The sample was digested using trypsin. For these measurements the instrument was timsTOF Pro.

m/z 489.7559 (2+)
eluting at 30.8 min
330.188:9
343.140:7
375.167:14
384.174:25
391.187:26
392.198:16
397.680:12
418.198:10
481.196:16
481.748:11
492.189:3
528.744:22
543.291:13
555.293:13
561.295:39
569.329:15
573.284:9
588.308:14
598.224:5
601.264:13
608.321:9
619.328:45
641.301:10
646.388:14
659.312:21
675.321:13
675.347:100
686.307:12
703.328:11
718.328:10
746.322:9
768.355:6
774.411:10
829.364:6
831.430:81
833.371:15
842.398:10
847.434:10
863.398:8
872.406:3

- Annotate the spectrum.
  391.187 y(3) +DTR, 561.295 y(5) +AV, 675.347 y(6) +N, 774.411 y(7) +V, 831.430 y(8) +G, 418.198 b(4), 588.308 b(6) +AV, 703.328 b(7) +D, 543.291 y(5)-18, 686.307 b(7)-17

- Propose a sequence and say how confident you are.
  FGVNAVDTR
Reliability: almost certain
Other possibilities: nothing close

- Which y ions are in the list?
  y3, y5, y6, y7 and y8.

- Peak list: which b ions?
  b4, b6 and b7.